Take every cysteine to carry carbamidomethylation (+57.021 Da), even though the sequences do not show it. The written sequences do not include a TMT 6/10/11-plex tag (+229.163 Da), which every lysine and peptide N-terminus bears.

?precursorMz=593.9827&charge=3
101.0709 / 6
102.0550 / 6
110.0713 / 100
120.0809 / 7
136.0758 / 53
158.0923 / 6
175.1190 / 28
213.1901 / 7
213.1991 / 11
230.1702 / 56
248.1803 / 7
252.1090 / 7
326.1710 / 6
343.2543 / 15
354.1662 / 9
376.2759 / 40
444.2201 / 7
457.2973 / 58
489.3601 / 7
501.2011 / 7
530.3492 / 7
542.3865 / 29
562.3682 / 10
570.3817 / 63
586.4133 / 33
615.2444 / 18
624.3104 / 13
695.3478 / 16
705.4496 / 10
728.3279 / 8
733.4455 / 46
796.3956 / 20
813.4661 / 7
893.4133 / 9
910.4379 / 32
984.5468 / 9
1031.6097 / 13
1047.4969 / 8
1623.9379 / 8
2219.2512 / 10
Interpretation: INIYHNTASNTFR
Probability: 99%
Alternative assignments: nothing close
Theoretical neutral mass: 1778.9267 Da | Precursor error: -0.2 ppm | Explained intensity: 72% | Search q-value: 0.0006 | Source protein: Ena/VASP-like protein (EVL, Q9UI08) | Protein's organism: Homo sapiens | Observed mass: 1778.926 Da
Annotated peaks: [(110.07, "immonium H"), (120.08, "immonium F"), (136.08, "immonium Y"), (158.09, "y1-NH3"), (175.12, "y1"), (230.17, "intact tag"), (252.11, "internal HN"), (343.25, "b1"), (457.30, "b2"), (542.39, "a3"), (570.38, "b3"), (624.31, "y5"), (695.35, "y6"), (705.45, "a4"), (733.45, "b4"), (796.40, "y7"), (893.41, "y8-NH3"), (910.44, "y8"), (984.55, "b6"), (1047.50, "y9")]

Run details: Source species: Homo sapiens. Sample conditions: material: esophageal biopsy; multiplexed: Barrett's esophagus, paired adjacent normal and non-Barrett's control biopsies. Proteolysis was carried out with trypsin. Run on Q Exactive HF-X. The peak lists were processed by MaxQuant, which moves fragments of known charge to their 1+ m/z.